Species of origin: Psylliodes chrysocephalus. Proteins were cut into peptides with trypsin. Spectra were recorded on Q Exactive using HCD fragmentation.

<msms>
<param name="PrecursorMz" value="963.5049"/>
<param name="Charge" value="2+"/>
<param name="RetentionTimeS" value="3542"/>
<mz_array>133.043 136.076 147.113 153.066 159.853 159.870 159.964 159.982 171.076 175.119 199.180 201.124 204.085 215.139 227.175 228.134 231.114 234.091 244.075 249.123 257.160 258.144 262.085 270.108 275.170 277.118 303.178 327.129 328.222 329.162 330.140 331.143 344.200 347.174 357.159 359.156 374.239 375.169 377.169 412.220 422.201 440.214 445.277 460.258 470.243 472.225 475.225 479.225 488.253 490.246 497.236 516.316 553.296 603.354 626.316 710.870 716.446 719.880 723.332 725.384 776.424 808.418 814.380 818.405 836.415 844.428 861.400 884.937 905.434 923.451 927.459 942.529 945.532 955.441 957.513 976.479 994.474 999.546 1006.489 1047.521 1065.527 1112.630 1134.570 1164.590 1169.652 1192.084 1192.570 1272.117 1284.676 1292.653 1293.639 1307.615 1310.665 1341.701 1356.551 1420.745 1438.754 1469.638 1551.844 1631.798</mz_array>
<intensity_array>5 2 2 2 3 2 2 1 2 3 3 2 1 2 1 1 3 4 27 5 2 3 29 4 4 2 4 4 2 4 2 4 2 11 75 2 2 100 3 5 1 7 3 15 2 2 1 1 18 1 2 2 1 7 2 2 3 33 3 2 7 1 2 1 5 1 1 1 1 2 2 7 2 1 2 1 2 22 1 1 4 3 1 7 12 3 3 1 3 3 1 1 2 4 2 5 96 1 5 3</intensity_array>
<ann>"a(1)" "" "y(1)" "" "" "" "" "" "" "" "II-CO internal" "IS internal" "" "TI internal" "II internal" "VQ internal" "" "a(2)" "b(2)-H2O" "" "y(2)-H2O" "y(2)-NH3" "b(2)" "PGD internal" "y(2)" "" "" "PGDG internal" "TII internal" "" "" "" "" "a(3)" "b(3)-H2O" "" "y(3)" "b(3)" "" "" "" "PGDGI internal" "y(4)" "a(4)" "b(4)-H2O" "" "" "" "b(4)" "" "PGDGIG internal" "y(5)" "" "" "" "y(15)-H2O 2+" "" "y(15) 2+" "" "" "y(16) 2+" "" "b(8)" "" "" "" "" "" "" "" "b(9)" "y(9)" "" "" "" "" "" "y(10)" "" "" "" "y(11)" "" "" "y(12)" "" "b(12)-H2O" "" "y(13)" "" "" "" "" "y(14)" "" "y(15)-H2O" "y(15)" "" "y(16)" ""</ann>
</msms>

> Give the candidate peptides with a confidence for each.
- C[Carbamidomethyl]TIIPGDGIGPEISAAVQK: 99%